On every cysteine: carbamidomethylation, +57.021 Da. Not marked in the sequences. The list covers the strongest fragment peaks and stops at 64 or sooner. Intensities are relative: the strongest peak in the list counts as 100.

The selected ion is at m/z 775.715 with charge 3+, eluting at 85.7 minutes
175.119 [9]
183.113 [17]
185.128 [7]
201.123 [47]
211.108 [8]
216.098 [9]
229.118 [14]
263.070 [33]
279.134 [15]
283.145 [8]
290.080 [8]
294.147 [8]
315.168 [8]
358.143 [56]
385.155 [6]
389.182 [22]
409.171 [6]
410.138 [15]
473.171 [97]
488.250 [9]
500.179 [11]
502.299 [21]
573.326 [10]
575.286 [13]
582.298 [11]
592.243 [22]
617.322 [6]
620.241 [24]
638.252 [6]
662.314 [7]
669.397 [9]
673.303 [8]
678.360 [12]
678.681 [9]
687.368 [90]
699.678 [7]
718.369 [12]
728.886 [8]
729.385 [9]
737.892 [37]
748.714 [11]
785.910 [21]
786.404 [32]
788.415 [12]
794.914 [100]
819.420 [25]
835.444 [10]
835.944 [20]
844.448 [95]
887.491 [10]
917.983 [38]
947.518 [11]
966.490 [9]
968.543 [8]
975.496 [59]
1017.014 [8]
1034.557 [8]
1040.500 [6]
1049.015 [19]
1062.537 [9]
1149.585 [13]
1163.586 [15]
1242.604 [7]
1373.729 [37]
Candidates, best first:
1. EVM(ox)DFVNTPLTDKTTDEVVR 99%
Formula: C99H161N25O37S
Monoisotopic mass: 2324.1206 Da
Matched intensity: 80%
Bonds covered: 15 of 19
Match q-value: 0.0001
Protein match: RNA polymerase-associated protein RTF1 (RTF1, P53064)
Location: 364-383
Observed mass: 2324.123 Da
Stretches of unproven order: E1-V2, P9-L10, E17-V19
Ions assigned:
175.119 → y1
201.123 → a2
211.108 → b2-H2O
216.098 → NT internal
229.118 → b2
263.070 → M(ox)D internal
315.168 → VNT internal
358.143 → b3-H2O
410.138 → M(ox)DF internal
473.171 → b4-H2O
502.299 → y4
582.298 → y10++
617.322 → y5
620.241 → b5-H2O
638.252 → b5
678.360 → y12-H2O++
687.368 → y12++
699.678 → y18+++
718.369 → y6
728.886 → y13-H2O++
729.385 → y13-NH3++
737.892 → y13++
785.910 → y14-H2O++
786.404 → y14-NH3++
794.914 → y14++
819.420 → y7
835.444 → y15-H2O++
835.944 → y15-H2O++ 13C
844.448 → y15++
917.983 → y16++
947.518 → y8
966.490 → y17-H2O++
975.496 → y17++
1017.014 → y18-CH4SO++
1040.500 → y18-NH3++
1049.015 → y18++
1062.537 → y9
1163.586 → y10
1373.729 → y12

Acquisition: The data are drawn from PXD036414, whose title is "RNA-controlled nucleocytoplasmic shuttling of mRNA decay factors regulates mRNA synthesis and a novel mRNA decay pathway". The sample material stems from Saccharomyces cerevisiae. Sample conditions: treatment: anti-FLAG pull-down (bait Xrn1-FLAG); extract: SDS-PAGE in-gel tryptic digest. The digesting enzyme was trypsin. Which instrument and fragmentation? Q Exactive and HCD.